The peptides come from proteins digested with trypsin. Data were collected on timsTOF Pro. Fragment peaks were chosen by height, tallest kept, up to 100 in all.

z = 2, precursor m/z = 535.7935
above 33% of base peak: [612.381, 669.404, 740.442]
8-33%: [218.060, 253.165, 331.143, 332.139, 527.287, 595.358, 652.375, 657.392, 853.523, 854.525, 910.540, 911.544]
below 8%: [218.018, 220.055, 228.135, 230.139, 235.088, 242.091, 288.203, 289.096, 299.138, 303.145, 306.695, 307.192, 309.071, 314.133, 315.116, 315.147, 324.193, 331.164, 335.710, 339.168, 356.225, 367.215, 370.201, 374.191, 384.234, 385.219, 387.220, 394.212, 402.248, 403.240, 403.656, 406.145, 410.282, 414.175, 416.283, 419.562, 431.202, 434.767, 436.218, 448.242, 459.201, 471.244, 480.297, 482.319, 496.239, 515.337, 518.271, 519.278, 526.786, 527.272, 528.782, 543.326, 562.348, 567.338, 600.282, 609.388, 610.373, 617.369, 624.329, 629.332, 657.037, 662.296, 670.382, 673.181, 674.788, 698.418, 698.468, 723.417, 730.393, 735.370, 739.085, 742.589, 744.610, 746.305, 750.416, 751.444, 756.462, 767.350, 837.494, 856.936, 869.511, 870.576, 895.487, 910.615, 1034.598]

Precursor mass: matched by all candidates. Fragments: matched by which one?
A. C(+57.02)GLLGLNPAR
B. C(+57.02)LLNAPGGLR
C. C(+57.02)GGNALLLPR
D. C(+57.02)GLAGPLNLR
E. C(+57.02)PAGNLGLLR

C(+57.02)GLAGPLNLR, option D.

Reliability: 0.99
Peaks accounted for:
ion	m/z
b2	218.060
int LN	228.135
y2	288.203
a3	303.145
y5(2+)	306.695
b3	331.143
y3-18	384.234
y3-17	385.219
y3	402.248
b5	459.201
prec-18(2+)	526.786
prec-17(2+)	527.272
y5-17	595.358
y5	612.381
y6-17	652.375
y6	669.404
y7-17	723.417
y7	740.442
y8	853.523
y9	910.540
y9+i	911.544